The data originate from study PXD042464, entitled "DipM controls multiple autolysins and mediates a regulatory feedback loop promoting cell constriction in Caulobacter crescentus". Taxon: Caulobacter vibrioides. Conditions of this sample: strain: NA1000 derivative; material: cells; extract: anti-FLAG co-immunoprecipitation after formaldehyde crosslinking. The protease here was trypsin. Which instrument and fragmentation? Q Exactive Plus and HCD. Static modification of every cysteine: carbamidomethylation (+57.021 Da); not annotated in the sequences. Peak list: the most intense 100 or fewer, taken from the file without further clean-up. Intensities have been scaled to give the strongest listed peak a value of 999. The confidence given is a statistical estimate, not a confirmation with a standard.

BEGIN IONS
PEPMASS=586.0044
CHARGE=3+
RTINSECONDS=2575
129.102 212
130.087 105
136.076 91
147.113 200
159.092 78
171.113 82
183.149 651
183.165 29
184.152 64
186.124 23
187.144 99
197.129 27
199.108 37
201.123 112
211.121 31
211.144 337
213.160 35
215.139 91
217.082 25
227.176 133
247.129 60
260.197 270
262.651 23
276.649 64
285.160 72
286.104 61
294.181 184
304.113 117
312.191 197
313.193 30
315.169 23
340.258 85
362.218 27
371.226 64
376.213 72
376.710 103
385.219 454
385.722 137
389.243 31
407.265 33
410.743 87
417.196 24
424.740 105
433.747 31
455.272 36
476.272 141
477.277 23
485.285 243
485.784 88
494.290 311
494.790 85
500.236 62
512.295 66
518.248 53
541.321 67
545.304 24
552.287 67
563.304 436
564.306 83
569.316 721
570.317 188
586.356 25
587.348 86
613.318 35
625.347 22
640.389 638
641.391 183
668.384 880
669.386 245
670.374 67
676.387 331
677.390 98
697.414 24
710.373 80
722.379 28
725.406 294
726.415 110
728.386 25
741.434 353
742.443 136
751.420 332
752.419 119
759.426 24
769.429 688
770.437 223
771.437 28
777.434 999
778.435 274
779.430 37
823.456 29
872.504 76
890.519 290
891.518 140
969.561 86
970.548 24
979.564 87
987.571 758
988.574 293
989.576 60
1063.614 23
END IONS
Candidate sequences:
#1 ARLNGGVTPLTLSSELK (very strong)
Molecular formula: C76H134N22O25 | Monoisotopic mass: 1754.9890 Da | Precursor mass error: +1.3 ppm | Share of listed intensity explained: 89% | Bonds covered: 13 of 16 | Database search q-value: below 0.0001 | Source protein: Soluble lytic murein transglycosylase SdpA (sdpA, A0A0H3C7P1) | Protein positions: 663-679 | Organism: Caulobacter vibrioides | Neutral mass: 1754.991 Da
Annotation: 129.102 -> y1-H2O | 130.087 -> y1-NH3 | 147.113 -> y1 | 171.113 -> internal TP-CO | 183.149 -> internal PL-CO | 184.152 -> internal PL-CO+i | 187.144 -> internal LT-CO | 197.129 -> internal LT-H2O | 199.108 -> internal TP | 201.123 -> internal VT | 211.121 -> b2-NH3 | 211.144 -> internal PL | 215.139 -> internal LT | 217.082 -> internal SE | 260.197 -> y2 | 276.649 -> b6-NH3²⁺ | 285.160 -> b6²⁺ | 286.104 -> internal SSE-H2O | 294.181 -> internal TPL-H2O | 304.113 -> internal SSE | 312.191 -> internal TPL | 313.193 -> internal TPL+i | 315.169 -> internal GGVT | 371.226 -> y3-H2O | 376.213 -> b8-H2O²⁺ | 376.710 -> b8-NH3²⁺ | 385.219 -> b8²⁺ | 385.722 -> b8²⁺+i | 389.243 -> y3 | 417.196 -> internal LSSE | 424.740 -> b9-H2O²⁺ | 433.747 -> b9²⁺ | 455.272 -> b4 | 476.272 -> y4 | 477.277 -> y4+i | 485.285 -> y9-H2O²⁺ | 485.784 -> y9-H2O²⁺+i | 494.290 -> y9²⁺ | 494.790 -> y9²⁺+i | 512.295 -> b5 | 541.321 -> a6 | 552.287 -> b6-NH3 | 563.304 -> y5 | 564.306 -> y5+i | 569.316 -> b6 | 570.317 -> b6+i | 640.389 -> a7 | 641.391 -> a7+i | 668.384 -> b7 | 669.386 -> b7+i | 676.387 -> y6 | 677.390 -> y6+i | 741.434 -> a8 | 742.443 -> a8+i | 751.420 -> b8-H2O | 752.419 -> b8-H2O+i | 759.426 -> y7-H2O | 769.429 -> b8 | 770.437 -> b8+i | 771.437 -> b8+2i | 777.434 -> y7 | 778.435 -> y7+i | 872.504 -> y8-H2O | 890.519 -> y8 | 891.518 -> y8+i | 969.561 -> y9-H2O | 970.548 -> y9-NH3 | 979.564 -> b10 | 987.571 -> y9 | 988.574 -> y9+i | 989.576 -> y9+2i